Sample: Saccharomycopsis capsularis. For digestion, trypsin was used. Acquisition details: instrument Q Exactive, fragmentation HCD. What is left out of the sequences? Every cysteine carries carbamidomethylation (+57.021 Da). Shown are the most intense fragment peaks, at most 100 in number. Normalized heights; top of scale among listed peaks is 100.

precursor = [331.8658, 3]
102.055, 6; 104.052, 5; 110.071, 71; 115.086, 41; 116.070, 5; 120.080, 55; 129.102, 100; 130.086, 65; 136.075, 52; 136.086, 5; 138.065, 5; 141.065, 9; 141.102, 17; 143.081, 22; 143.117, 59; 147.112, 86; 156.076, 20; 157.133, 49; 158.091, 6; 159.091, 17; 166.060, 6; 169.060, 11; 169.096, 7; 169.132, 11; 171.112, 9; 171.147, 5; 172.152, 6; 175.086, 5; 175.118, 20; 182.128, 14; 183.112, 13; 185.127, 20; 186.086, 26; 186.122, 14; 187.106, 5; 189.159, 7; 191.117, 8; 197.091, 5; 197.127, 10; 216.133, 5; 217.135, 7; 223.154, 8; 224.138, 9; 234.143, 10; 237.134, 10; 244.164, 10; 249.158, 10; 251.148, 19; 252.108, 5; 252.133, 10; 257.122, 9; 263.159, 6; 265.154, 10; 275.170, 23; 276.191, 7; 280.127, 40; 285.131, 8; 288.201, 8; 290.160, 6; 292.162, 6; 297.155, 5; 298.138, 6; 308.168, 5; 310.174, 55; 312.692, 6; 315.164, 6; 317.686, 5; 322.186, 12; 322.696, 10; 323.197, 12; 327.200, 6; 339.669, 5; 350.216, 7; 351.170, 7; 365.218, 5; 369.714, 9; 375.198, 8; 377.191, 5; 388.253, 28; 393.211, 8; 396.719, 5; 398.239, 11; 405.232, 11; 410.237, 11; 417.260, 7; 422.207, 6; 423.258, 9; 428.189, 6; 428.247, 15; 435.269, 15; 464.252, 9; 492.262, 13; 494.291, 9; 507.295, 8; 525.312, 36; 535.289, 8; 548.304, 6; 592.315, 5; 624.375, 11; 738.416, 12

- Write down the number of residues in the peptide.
  Residues: 10.

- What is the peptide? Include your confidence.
  LAANVHLGAK
Match confidence: 99%

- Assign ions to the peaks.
  110.071: Imm-H, 129.102: y(1)-H2O, 130.086: y(1)-NH3, 147.112: y(1), 157.133: a(2), 185.127: b(2), 257.122: int. AAN, 263.159: y(5)++, 275.170: y(3), 308.168: int. HLG, 312.692: y(6)++, 350.216: int. VHL, 369.714: y(7)++, 388.253: y(4), 396.719: y(8)-NH3++, 405.232: y(8)++, 525.312: y(5), 624.375: y(6), 738.416: y(7)

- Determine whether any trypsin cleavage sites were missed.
  Missed cleavages: none.

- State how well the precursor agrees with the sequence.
  The calculated m/z comes out at 331.8662, for an error of -1.1 ppm.

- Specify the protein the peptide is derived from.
  Small ribosomal subunit protein uS2 (RPS0, A0AAV5QVG1, Saccharomycopsis crataegensis), residues 18 to 27.

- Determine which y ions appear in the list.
  y1, y3, y4, y5, y6, y7 and y8.